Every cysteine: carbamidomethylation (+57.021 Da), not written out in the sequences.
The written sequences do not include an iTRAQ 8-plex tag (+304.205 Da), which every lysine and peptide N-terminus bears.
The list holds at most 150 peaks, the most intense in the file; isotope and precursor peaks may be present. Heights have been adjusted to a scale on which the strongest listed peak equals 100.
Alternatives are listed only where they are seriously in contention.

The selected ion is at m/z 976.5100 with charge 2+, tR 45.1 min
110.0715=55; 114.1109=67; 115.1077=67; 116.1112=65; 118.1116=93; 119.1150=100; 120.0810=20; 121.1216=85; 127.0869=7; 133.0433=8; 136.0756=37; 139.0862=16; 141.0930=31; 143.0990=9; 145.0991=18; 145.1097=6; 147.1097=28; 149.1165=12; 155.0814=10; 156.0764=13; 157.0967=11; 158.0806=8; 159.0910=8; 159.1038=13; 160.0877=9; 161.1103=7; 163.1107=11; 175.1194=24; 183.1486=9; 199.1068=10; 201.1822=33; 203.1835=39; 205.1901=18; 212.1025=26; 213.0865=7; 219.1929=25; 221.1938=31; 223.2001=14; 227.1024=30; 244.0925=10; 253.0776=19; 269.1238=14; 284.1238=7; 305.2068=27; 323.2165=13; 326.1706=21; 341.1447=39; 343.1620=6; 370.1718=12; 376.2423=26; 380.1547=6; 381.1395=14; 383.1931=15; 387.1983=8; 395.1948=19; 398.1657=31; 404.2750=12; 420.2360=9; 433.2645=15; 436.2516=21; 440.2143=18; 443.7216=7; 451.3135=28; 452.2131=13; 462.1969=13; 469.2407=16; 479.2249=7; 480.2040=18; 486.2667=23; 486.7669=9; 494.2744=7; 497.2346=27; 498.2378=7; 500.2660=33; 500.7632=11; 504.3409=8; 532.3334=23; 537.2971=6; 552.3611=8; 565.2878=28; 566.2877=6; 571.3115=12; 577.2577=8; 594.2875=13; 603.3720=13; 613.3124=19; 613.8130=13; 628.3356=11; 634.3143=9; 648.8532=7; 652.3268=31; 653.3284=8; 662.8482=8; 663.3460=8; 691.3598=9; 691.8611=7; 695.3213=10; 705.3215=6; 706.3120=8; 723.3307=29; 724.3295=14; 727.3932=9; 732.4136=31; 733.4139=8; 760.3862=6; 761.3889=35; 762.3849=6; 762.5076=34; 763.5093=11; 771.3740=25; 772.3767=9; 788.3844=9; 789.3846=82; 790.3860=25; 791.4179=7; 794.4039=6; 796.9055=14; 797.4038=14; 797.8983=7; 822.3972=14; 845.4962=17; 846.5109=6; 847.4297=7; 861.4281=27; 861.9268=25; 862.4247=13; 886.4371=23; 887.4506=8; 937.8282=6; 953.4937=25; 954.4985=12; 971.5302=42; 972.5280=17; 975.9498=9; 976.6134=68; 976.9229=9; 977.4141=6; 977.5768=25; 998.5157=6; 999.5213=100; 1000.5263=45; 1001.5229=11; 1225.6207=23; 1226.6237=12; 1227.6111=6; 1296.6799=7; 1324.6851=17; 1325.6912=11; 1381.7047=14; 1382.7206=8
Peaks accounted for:
- y5, 571.3115
- y6, 628.3356
- y7, 727.3932
- y9, 953.4937
- b1, 436.2516
- b2, 565.2878
- b3, 652.3268
- b4, 789.3846
- b5, 886.4371
- b6, 999.5213
- b8, 1225.6207
- b8²⁺, 613.3124
- b9, 1324.6851
- b9²⁺, 662.8482
- b10, 1381.7047
- b10²⁺, 691.3598
- b12²⁺, 796.9055
- b13²⁺, 861.4281
- b3-H2O, 634.3143
- b4-H2O, 771.3740
- b12-NH3²⁺, 788.3844
- a2, 537.2971
- a4, 761.3889
- a6, 971.5302
- internal-GPN, 269.1238
- internal-PEV, 326.1706
- internal-PNE, 341.1447
- internal-NEV, 343.1620
- internal-PEVG, 383.1931
- internal-GPNE, 398.1657
- internal-PNEV, 440.2143
- internal-PEVGPN, 594.2875
- immonium H, 110.0715
- reporter, 114.1109
- reporter, 115.1077
- reporter, 116.1112
- reporter, 118.1116
- reporter, 119.1150
- reporter, 121.1216
- b2 13C, 566.2877
- b8²⁺ 13C, 613.8130
- b3 13C, 653.3284
- b9²⁺ 13C, 663.3460
- b10²⁺ 13C, 691.8611
- b4-H2O 13C, 772.3767
- b4 13C, 790.3860
- b12²⁺ 13C, 797.4038
- b12²⁺ 13C2, 797.8983
- b13²⁺ 13C, 861.9268
- b13²⁺ 13C2, 862.4247
- y9 13C, 954.4985
- a6 13C, 972.5280
- b6 13C, 1000.5263
- b6 13C2, 1001.5229
- b8 13C, 1226.6237
- b9 13C, 1325.6912
Candidate: MESHPIPEVGPNEVL [99%]
Mods: only the fixed ones
Calculated monoisotopic mass: 1951.0028 Da
Mass error: +1.4 ppm
Share of listed intensity explained: 52%
Bonds covered: 11 of 14
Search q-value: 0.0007
Species: Penaeus vannamei
Neutral mass: 1951.005 Da

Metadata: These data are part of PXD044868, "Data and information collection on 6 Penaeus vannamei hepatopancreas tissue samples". The specimen is from Penaeus vannamei. Sample conditions: material: hepatopancreas; treatment: white spot syndrome virus infection; time: 12 h post infection. The protease used was trypsin. The spectra were recorded on Q Exactive HF.